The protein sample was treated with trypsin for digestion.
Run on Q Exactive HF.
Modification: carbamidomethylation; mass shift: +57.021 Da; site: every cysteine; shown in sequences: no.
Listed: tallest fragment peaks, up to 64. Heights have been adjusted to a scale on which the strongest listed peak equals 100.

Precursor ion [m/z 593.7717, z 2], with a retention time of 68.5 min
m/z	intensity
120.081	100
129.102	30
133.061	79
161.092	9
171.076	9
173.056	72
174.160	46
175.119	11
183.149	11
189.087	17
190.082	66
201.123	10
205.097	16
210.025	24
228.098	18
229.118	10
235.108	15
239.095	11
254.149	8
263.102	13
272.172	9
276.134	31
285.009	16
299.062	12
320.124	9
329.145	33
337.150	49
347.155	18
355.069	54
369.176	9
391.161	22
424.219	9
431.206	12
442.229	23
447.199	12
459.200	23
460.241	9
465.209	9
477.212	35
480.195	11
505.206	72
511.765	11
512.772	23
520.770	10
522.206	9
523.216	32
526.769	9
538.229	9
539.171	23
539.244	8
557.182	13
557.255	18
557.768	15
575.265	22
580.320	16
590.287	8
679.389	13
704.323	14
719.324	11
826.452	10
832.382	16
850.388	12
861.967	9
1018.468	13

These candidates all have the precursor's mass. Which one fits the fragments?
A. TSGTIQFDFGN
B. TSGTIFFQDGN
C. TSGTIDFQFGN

Option C: TSGTIDFQFGN. b and y ions matched: 7 for A, 5 for B and 9 for C.

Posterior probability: 99%
Ions assigned:
F immonium 120.08
y1 133.06
a2 161.09
b2-H2O 171.08
y2-NH3 173.06
b2 189.09
y2 190.08
ID-CO internal 201.12
FG internal 205.10
b3-H2O 228.10
ID internal 229.12
DF-CO internal 235.11
DF internal 263.10
FQ internal 276.13
y3-NH3 320.12
b4-H2O 329.15
y3 337.15
b4 347.16
DFQ internal 391.16
b5-H2O 442.23
y4-H2O 447.20
b5 460.24
y4 465.21
DFQF internal 538.23
b6-H2O 557.26
b6 575.27
b7-H2O 704.32
b8-H2O 832.38
b8 850.39